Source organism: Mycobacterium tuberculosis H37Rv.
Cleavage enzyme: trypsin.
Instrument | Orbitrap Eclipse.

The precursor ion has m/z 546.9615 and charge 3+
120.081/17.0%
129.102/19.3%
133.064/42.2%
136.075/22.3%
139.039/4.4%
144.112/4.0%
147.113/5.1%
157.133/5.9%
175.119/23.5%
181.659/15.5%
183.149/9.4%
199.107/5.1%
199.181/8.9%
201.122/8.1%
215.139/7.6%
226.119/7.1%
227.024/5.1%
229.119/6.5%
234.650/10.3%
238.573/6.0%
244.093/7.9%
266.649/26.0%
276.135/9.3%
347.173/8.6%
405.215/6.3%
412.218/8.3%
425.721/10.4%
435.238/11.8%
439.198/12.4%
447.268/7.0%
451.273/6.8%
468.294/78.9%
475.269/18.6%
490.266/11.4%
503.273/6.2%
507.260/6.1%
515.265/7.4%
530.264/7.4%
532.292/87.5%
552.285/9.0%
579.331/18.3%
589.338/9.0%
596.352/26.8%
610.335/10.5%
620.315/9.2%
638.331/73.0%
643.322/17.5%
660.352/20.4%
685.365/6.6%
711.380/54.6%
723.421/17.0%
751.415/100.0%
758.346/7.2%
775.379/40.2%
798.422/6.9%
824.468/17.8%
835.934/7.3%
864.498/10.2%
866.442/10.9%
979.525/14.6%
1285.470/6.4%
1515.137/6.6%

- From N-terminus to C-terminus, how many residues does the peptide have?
  Length: 14 residues.

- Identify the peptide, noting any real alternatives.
  KAFGAYLIDQPLM[+15.9949]R
Est. probability: 0.99

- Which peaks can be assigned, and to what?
  175.119 (y1), 435.238 (y3), 532.292 (y4), 266.649 (y4^2), 660.352 (y5), 775.379 (y6), 475.269 (b5), 638.331 (b6), 751.415 (b7), 864.498 (b8), 979.525 (b9), 490.266 (b9^2), 468.294 (y4-CH4SO), 515.265 (y4-NH3), 234.650 (y4-CH4SO^2), 596.352 (y5-CH4SO), 643.322 (y5-NH3), 711.380 (y6-CH4SO), 758.346 (y6-NH3), 824.468 (y7-CH4SO), 620.315 (b6-H2O), 610.335 (a6), 723.421 (a7), 201.122 (internal-ID-CO), 226.119 (internal-QP), 229.119 (internal-ID), 244.093 (internal-DQ), 276.135 (internal-AFG), 347.173 (internal-AFGA), 405.215 (internal-GAYL), 439.198 (internal-FGAY), 120.081 (Imm-F), 136.075 (Imm-Y)

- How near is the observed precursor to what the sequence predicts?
  The calculated m/z comes out at 546.9606, for an error of +1.7 ppm.

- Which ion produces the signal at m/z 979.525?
  m/z 979.525 is assigned as b9, that is, the first 9 residues (KAFGAYLID), charge 1+.